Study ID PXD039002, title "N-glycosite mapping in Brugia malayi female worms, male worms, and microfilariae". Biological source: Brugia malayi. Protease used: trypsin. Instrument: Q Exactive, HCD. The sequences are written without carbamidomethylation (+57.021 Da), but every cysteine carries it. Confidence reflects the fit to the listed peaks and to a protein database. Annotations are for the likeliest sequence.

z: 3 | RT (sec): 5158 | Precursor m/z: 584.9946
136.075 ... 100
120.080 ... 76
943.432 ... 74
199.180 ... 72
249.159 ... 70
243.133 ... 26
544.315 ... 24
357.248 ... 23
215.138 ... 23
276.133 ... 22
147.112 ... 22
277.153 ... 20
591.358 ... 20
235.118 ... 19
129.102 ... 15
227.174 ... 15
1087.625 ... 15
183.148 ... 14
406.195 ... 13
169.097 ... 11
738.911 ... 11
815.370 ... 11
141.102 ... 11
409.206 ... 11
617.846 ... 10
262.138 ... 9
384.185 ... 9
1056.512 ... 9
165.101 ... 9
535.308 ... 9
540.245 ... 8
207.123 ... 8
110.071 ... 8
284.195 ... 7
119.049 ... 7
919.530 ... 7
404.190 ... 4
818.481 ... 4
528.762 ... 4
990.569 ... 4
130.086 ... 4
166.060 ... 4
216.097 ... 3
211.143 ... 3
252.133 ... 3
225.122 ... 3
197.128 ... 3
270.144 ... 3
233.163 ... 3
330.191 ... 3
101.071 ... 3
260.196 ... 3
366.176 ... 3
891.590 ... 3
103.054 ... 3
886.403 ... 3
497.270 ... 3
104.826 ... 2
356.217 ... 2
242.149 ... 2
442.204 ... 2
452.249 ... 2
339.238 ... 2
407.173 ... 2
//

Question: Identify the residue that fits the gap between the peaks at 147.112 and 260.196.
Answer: Gap 113.084: leucine or isoleucine (L/I), residue mass 113.084.

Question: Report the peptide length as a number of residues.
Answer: The peptide is 15 residues long.

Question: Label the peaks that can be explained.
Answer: 110.071 = imm. H, 120.080 = imm. F, 129.102 = y(1)-H2O, 130.086 = y(1)-NH3, 136.075 = imm. Y, 141.102 = PA-CO internal, 147.112 = y(1), 169.097 = PA internal, 183.148 = IP-CO internal, 207.123 = PH-CO internal, 211.143 = IP internal, 215.138 = IE-CO internal, 216.097 = TN internal, 225.122 = IE-H2O internal, 235.118 = PH internal, 243.133 = IE internal, 249.159 = a(2), 252.133 = PAT-H2O internal, 260.196 = y(2), 270.144 = PAT internal, 277.153 = b(2), 339.238 = y(3)-H2O, 356.217 = IEL internal, 357.248 = y(3), 384.185 = PATN internal, 406.195 = b(3), 497.270 = PATNI internal, 535.308 = y(10)-H2O^2, 544.315 = y(10)^2, 591.358 = y(5), 617.846 = y(11)^2, 738.911 = y(13)^2, 818.481 = y(7), 919.530 = y(8), 990.569 = y(9), 1087.625 = y(10)

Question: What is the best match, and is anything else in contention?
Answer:
1. YIELFPATNIPHPIK [99%]

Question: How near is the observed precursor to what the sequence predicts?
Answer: Taking 584.9943 as the calculated m/z, the error equals +0.5 ppm.